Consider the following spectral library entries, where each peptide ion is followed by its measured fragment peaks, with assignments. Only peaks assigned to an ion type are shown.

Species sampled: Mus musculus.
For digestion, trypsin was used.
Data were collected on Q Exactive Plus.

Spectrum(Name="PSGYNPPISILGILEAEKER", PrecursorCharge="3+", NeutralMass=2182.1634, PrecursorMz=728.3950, ms2=[(157.097, 145, "a2"), (175.119, 203, "y1"), (183.149, 746, "internal-PI-CO"), (199.181, 528, "internal-IL-CO"), (211.144, 422, "internal-PI"), (227.175, 167, "internal-IL"), (308.197, 168, "internal-PPI"), (502.192, 264, "b5-NH3"), (519.220, 271, "b5"), (632.337, 309, "y5"), (761.377, 619, "y6"), (784.460, 175, "y14^2"), (832.981, 999, "y15^2"), (874.461, 566, "y7"), (913.448, 257, "b9"), (987.542, 160, "y8"), (1027.537, 221, "y9-NH3"), (1044.565, 922, "y9"), (1157.650, 378, "y10"), (1196.627, 166, "b12"), (1357.766, 197, "y12"), (1567.902, 158, "y14")])
Assignment confidence: high

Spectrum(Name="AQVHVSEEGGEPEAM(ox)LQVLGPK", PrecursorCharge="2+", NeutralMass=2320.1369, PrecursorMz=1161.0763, ms2=[(200.102, 235, "b2"), (209.138, 87, "internal-VH-CO"), (237.134, 247, "internal-VH"), (244.165, 99, "y2"), (301.186, 426, "y3"), (336.202, 72, "internal-VHV"), (408.234, 250, "a4"), (414.270, 284, "y4"), (436.229, 999, "b4"), (507.304, 313, "a5"), (513.337, 82, "y5"), (535.298, 754, "b5"), (622.333, 96, "b6"), (686.316, 59, "internal-PEAM(ox)LQ"), (733.362, 69, "b7-H2O"), (751.367, 194, "b7"), (880.413, 260, "b8"), (979.991, 94, "y19-CH4SO^2"), (1011.990, 104, "y19^2"), (1012.499, 197, "y19^2 M+1"), (1123.497, 587, "b11"), (1129.069, 533, "parent-CH4SO^2"), (1134.641, 425, "y11-CH4SO"), (1198.651, 420, "y11"), (1377.733, 281, "y14-CH4SO"), (1441.744, 209, "y14"), (1722.846, 487, "y17-CH4SO"), (1786.834, 442, "y17"), (1885.906, 106, "y18")])
Assignment confidence: high

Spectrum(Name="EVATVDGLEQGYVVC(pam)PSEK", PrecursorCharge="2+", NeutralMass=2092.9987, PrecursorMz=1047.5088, ms2=[(201.122, 332, "a2"), (229.117, 291, "b2"), (282.144, 87, "b3-H2O"), (300.154, 96, "b3"), (363.187, 126, "y3"), (383.191, 714, "b4-H2O"), (401.202, 129, "b4"), (415.178, 89, "internal-DGLE"), (442.232, 88, "y4-H2O"), (460.238, 999, "y4"), (482.259, 155, "b5-H2O"), (616.273, 92, "y5-H2O"), (634.284, 792, "y5"), (733.350, 486, "y6"), (832.421, 174, "y7"), (1052.505, 348, "y9"), (1180.567, 289, "y10"), (1594.748, 705, "y14")])
Assignment confidence: fairly high